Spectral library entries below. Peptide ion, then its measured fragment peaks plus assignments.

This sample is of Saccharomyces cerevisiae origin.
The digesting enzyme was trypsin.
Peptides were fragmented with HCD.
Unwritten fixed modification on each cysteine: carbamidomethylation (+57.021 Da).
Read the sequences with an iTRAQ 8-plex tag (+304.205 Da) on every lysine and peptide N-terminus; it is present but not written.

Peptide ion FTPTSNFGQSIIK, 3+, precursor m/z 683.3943
* 169.097 -> 9;
* 171.113 -> 5 (int TP-CO);
* 173.128 -> 6 (int SI-CO);
* 173.467 -> 22;
* 173.473 -> 26;
* 175.119 -> 4;
* 186.087 -> 6 (int GQ);
* 198.087 -> 6;
* 199.071 -> 5;
* 199.108 -> 4 (int TP);
* 201.123 -> 4 (int SI);
* 202.082 -> 5 (int SN);
* 205.097 -> 4 (int FG);
* 230.170 -> 16;
* 232.177 -> 5;
* 233.180 -> 6;
* 238.082 -> 4;
* 250.118 -> 6;
* 255.109 -> 13 (int GQS-H2O);
* 262.119 -> 4 (int NF);
* 273.119 -> 4 (int GQS);
* 282.181 -> 5;
* 305.214 -> 21 (intact tag);
* 325.694 -> 4;
* 367.214 -> 4;
* 376.218 -> 5;
* 388.288 -> 8;
* 410.729 -> 6;
* 420.241 -> 5;
* 424.288 -> 13 (a1);
* 450.317 -> 5;
* 451.320 -> 76 (y1);
* 452.282 -> 55 (b1);
* 493.277 -> 5;
* 509.304 -> 11;
* 525.336 -> 8 (a2);
* 533.326 -> 6;
* 535.319 -> 11 (b2-H2O);
* 552.328 -> 9;
* 553.330 -> 100 (b2);
* 563.400 -> 7;
* 564.403 -> 67 (y2);
* 622.384 -> 9 (a3);
* 640.310 -> 6;
* 667.395 -> 4;
* 677.488 -> 10 (y3);
* 718.303 -> 34;
* 721.451 -> 7;
* 723.434 -> 5 (a4);
* 731.388 -> 8;
* 733.420 -> 9 (b4-H2O);
* 751.430 -> 18 (b4);
* 764.518 -> 13 (y4);
* 795.387 -> 16;
* 802.442 -> 4;
* 817.371 -> 24;
* 820.451 -> 14 (b5-H2O);
* 838.461 -> 11 (b5);
* 908.472 -> 5;
* 924.511 -> 4 (a6);
* 934.495 -> 5 (b6-H2O);
* 952.504 -> 33 (b6);
* 985.463 -> 5;
* 1099.570 -> 5 (b7)
Certainty: almost certain

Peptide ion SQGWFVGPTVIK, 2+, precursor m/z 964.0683
* 159.092 -> 8 (imm W);
* 161.883 -> 6;
* 162.017 -> 6;
* 163.397 -> 7;
* 173.458 -> 11;
* 173.465 -> 30;
* 173.473 -> 100;
* 173.481 -> 8;
* 173.488 -> 6;
* 186.712 -> 6;
* 209.447 -> 6;
* 213.508 -> 6;
* 216.850 -> 7;
* 220.183 -> 6;
* 229.100 -> 10;
* 230.170 -> 40;
* 233.180 -> 15;
* 238.118 -> 9 (int GPT-H2O);
* 256.129 -> 17 (int GPT);
* 280.165 -> 8 (int PTV-H2O);
* 298.175 -> 10 (int PTV);
* 300.137 -> 11;
* 305.214 -> 34 (intact tag);
* 321.317 -> 8;
* 323.224 -> 7;
* 337.187 -> 11;
* 350.917 -> 7;
* 353.182 -> 13;
* 355.197 -> 10 (int VGPT);
* 355.900 -> 7;
* 364.252 -> 11 (a1);
* 369.991 -> 6;
* 372.166 -> 12 (int QGW);
* 388.287 -> 7;
* 392.246 -> 55 (b1);
* 414.460 -> 7;
* 418.299 -> 11;
* 420.241 -> 13;
* 451.320 -> 70 (y1);
* 492.310 -> 11 (a2);
* 492.491 -> 7;
* 502.296 -> 8 (b2-H2O);
* 505.330 -> 16;
* 520.303 -> 18 (b2);
* 526.126 -> 7;
* 564.404 -> 42 (y2);
* 577.327 -> 38 (b3);
* 663.471 -> 12 (y3);
* 715.739 -> 7;
* 735.380 -> 21;
* 735.411 -> 43 (a4);
* 763.406 -> 70 (b4);
* 771.504 -> 7;
* 861.574 -> 20 (y5);
* 864.468 -> 11;
* 882.477 -> 28 (a5);
* 910.473 -> 66 (b5);
* 918.594 -> 27 (y6);
* 981.543 -> 9 (a6);
* 1009.543 -> 31 (b6);
* 1023.969 -> 8;
* 1066.562 -> 18 (b7);
* 1165.732 -> 9;
* 1183.056 -> 7
Certainty: almost certain